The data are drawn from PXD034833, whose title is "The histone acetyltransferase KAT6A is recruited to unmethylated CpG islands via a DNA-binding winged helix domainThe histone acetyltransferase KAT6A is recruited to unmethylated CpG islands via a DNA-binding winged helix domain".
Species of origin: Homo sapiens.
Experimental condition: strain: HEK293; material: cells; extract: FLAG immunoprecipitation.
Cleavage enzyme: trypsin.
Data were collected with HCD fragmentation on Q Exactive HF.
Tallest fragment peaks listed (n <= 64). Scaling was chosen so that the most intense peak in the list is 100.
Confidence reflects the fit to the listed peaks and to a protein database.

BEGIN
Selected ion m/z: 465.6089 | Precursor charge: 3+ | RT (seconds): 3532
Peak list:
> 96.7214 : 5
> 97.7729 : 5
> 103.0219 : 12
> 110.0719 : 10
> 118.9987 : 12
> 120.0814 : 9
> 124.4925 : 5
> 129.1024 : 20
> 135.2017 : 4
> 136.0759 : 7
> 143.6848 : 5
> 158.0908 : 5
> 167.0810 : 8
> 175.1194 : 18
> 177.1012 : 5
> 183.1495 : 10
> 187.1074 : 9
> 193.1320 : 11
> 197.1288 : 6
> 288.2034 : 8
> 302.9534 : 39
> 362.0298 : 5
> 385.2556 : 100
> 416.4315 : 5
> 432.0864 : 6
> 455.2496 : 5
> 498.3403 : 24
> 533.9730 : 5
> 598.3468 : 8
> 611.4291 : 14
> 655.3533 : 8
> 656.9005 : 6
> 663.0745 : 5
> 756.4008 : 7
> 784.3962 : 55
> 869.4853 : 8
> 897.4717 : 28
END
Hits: {"AQRELGELIPLR": "99%"}
Modified residues: none
Calculated mass: 1393.8041 Da
Precursor mass error: +0.5 ppm
Protein: Nuclear mitotic apparatus protein 1 (NUMA1, Q14980)
Protein's organism: Homo sapiens
Measured neutral mass: 1393.805 Da
Order taken from the database: A1-G6
Annotation:
158.0908,y(1)-NH3+
175.1194,y(1)+
193.1320,y(3)++
288.2034,y(2)+
385.2556,y(3)+
498.3403,y(4)+
611.4291,y(5)+
655.3533,b(6)+
756.4008,a(7)+
784.3962,b(7)+
869.4853,a(8)+
897.4717,b(8)+